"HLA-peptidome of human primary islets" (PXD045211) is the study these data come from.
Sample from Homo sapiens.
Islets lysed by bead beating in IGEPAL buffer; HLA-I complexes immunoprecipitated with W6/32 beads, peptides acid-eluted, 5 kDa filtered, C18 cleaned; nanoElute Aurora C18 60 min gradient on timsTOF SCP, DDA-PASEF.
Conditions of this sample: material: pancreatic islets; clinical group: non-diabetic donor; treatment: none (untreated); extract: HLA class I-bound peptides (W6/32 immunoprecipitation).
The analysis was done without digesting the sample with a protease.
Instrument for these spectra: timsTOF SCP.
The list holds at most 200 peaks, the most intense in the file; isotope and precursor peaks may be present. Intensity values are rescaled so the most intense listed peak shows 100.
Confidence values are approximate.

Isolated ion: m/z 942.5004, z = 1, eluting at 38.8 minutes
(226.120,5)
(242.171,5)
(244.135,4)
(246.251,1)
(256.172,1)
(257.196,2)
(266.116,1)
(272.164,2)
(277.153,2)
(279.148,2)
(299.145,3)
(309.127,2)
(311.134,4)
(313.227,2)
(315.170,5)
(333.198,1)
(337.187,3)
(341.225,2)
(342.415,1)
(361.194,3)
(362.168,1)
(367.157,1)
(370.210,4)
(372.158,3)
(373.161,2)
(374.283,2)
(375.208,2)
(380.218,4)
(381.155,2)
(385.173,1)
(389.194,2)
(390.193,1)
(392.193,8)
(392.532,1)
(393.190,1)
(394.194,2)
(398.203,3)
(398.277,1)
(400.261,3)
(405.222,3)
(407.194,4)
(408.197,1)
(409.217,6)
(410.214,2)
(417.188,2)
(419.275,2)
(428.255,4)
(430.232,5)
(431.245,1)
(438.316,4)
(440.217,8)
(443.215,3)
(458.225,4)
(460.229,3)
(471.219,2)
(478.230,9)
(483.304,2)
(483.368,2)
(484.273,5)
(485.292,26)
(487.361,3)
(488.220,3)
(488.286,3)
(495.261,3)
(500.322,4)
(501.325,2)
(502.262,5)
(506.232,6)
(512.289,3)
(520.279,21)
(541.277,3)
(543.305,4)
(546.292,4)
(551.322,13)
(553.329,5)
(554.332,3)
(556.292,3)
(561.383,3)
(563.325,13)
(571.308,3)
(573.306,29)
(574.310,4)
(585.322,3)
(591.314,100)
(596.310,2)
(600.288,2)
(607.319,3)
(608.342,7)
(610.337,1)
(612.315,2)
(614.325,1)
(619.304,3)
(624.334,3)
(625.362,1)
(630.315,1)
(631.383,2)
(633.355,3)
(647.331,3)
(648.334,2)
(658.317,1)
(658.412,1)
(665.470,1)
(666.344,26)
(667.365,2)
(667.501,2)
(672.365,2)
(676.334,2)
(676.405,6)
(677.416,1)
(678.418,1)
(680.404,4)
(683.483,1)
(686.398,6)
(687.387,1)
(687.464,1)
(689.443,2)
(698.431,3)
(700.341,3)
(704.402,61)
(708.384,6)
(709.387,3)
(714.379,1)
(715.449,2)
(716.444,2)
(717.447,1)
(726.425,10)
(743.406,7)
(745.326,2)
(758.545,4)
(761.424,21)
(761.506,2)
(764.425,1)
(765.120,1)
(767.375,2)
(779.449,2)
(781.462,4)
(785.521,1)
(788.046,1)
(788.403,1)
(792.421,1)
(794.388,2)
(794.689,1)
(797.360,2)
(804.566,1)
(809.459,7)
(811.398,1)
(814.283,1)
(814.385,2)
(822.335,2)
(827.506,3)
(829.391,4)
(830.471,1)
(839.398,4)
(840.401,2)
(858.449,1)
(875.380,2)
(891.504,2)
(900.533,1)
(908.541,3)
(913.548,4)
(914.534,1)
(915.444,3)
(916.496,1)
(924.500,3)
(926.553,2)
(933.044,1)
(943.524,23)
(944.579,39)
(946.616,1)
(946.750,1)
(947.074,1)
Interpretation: LYDKALGY
Est. probability: 0.99
Not ruled out: none in contention
Chemical formula: C45H67N9O13 | Precursor mass error: +7.7 ppm | Cleavages seen: 6 of 7 | Protein match: Tetratricopeptide repeat protein 22 (TTC22, Q5TAA0) | Position in protein: 179-186 | Organism: Homo sapiens | Residues whose order the peaks leave open: L1-Y2
Fragment ions: [(244.135, "internal DK"), (277.153, "b2"), (313.227, "internal KAL"), (315.170, "internal DKA"), (405.222, "y4-H2O"), (407.194, "internal YDK"), (408.197, "internal YDK iso1"), (428.255, "internal DKAL"), (478.230, "internal YDKA"), (502.262, "b4-H2O"), (520.279, "b4"), (551.322, "y5"), (563.325, "a5"), (573.306, "b5-H2O"), (574.310, "b5-H2O iso1"), (591.314, "b5"), (666.344, "y6"), (676.405, "a6"), (677.416, "a6 iso1"), (686.398, "b6-H2O"), (687.387, "b6-NH3"), (704.402, "b6"), (743.406, "b7-H2O"), (761.424, "b7"), (811.398, "y7-H2O"), (924.500, "parent-H2O")]